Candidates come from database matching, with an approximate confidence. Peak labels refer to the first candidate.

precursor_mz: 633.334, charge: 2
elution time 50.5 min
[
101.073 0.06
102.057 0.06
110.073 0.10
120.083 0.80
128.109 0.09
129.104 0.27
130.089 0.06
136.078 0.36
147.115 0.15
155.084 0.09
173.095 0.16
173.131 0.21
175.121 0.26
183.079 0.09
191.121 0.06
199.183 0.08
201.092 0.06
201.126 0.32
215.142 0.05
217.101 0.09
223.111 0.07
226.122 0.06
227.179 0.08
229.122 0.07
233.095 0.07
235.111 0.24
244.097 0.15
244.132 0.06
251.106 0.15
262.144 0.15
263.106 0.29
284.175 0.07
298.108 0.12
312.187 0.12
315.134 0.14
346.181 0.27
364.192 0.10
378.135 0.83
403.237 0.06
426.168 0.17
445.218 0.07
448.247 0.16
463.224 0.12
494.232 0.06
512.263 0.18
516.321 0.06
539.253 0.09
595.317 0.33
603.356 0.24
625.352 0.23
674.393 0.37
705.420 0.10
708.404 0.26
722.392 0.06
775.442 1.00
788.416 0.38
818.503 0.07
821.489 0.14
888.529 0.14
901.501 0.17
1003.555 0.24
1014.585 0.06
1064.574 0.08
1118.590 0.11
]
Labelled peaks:
175.121,y1 +R
403.237,y3 +VE
516.321,y4 +L
603.356,y5 +S
674.393,y6 +A
775.442,y7 +T
888.529,y8 +I
1003.555,y9 +D
1118.590,y10 +D
263.106,b2 +FD
378.135,b3 +D
235.111,a2
155.084,internal TA-H2O
173.095,internal TA
173.131,internal SL-CO
201.126,internal SL
215.142,internal IT
229.122,internal DI
102.057,immonium E
120.083,immonium F
Likeliest peptide: FDDITASLVER, 99%
PTMs: none
Explained intensity: 49%
Bond coverage: 9 of 10
Protein: Chaperone protein DnaK (dnaK, A0A1D2KP24)
Species: Brochothrix thermosphacta
Observed mass: 1264.653 Da
Order not fixed by the main ion series: V9-E10

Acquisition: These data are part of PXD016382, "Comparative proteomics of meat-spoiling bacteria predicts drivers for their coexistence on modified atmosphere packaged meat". Conditions of this sample: material: bacterial cells; medium: meat simulation medium; time: exponential growth phase. The proteins had been digested by trypsin. Instrument used: Q Exactive HF-X. Fragmentation used: HCD.